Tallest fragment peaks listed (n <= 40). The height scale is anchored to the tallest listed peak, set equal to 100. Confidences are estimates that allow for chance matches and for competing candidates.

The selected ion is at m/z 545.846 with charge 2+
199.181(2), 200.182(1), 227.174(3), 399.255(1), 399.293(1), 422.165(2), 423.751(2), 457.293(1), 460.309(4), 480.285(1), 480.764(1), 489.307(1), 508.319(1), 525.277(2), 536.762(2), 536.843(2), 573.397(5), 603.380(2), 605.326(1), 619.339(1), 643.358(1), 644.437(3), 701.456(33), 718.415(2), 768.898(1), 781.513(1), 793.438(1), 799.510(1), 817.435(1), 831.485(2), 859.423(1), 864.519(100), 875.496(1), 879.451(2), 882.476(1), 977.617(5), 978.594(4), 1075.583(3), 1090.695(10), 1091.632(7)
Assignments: 460.31: y3 +K[+86.0368]VK, 573.40: y4 +I, 644.44: y5 +A, 701.46: y6 +G, 864.52: y7 +Y, 977.62: y8 +L, 489.31: y8++, 227.17: b2 +LL, 199.18: a2, 536.84: precursor-H2O++, 1090.70: precursor
Call: LLYGAIK[+86.0368]VK
Estimated probability: 70%
Also possible: LLYGAIKVK[+86.0368], 15%

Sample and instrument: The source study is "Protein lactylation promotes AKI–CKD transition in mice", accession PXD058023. The sample originates from Mus musculus. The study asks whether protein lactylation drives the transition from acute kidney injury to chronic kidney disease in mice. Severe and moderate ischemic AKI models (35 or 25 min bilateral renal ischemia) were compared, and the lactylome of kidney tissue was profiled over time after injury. Conditions of this sample: material: kidney. Proteins were digested with trypsin. Tandem mass spectra were obtained on timsTOF Pro. Note that fragments of known charge are reported as if singly charged.